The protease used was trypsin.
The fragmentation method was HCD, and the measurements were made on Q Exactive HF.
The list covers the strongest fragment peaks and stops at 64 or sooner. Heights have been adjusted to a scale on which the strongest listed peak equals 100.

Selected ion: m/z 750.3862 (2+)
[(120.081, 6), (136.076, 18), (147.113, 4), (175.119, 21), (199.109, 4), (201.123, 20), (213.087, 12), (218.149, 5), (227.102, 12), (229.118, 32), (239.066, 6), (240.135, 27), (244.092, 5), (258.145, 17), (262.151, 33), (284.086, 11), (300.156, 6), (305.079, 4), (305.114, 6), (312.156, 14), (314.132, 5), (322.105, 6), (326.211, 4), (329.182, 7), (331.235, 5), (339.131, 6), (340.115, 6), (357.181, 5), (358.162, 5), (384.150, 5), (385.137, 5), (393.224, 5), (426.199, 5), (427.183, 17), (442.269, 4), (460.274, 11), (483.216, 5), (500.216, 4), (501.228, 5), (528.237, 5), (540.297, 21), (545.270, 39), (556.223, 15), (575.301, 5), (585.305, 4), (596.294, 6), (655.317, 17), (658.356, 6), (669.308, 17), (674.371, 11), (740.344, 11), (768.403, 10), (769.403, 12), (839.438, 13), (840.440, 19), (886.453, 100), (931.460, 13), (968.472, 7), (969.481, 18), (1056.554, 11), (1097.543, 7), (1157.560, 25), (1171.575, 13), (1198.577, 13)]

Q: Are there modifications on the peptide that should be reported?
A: The answer is no.

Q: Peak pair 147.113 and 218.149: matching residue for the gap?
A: The gap amounts to 71.036; the matching residue is alanine (A) at residue mass 71.037.

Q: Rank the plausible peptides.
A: GSIADGIPDVDELAK
ID confidence: 0.99

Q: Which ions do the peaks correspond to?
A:
147.11,y1
201.12,y2-NH3
218.15,y2
240.14,b3-H2O
244.09,int ADG
258.15,b3
300.16,int IAD
312.16,int PDV
329.18,b4
331.24,y3
358.16,int DEL
426.20,b5-H2O
427.18,int PDVD
442.27,y4-H2O
460.27,y4
483.22,b6-H2O
501.23,b6
556.22,int PDVDE
575.30,y5
596.29,b7-H2O
669.31,int PDVDEL
674.37,y6
886.45,y8
1056.55,y10
1171.58,y11

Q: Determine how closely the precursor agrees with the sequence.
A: Calc. m/z 750.3830, error +4.2 ppm.

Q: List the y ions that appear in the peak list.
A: y1, y2, y3, y4, y5, y6, y8, y10 and y11.